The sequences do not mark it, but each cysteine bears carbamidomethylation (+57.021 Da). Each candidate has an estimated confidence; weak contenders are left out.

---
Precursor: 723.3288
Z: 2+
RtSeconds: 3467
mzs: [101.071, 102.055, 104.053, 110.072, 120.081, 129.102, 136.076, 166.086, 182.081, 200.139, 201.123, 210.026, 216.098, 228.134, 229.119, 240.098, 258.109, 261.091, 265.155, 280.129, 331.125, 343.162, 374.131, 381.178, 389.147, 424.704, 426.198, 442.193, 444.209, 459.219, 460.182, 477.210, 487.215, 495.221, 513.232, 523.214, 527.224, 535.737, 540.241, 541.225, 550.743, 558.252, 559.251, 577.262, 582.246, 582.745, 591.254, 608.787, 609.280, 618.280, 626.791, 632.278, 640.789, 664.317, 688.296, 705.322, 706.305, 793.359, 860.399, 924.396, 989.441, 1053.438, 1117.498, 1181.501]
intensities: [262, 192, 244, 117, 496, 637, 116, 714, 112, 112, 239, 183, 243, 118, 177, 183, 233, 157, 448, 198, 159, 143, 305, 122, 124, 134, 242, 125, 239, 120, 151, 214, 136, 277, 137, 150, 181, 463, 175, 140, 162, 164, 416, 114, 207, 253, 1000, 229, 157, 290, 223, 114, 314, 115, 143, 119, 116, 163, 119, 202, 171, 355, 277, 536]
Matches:
1. KKM[+15.9949]EMEMEQVF	50%
2. KKMEM[+15.9949]EMEQVF	45%
Protein: Septin-7 (SEPTIN7, Q16181)
Organism: Homo sapiens
Measured neutral mass: 1444.643 Da
Ions assigned (best match):
mz,ion
101.07,imm(Q)
102.06,imm(E)
104.05,imm(M)
120.08,imm(F)
166.09,y1
265.16,y2
389.15,MEQ internal
527.22,b8^2
582.25,b9-H2O^2
582.75,b9-NH3^2
591.25,b9^2
632.28,b10-NH3^2
640.79,b10^2
664.32,b5
793.36,b6
860.40,b7-CH4SO
924.40,b7
989.44,b8-CH4SO
1053.44,b8
1117.50,b9-CH4SO
1181.50,b9

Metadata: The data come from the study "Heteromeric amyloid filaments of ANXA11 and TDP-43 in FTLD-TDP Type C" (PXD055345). Species of origin: Homo sapiens. Sample details: material: prefrontal cortex, sarkosyl-insoluble filament extract; clinical group: FTLD-TDP type C; extract: sarkosyl-insoluble, chymotrypsin digest; fraction: 1. Enzymatic digestion was performed using chymotrypsin. Which instrument and fragmentation? Q Exactive Plus and HCD.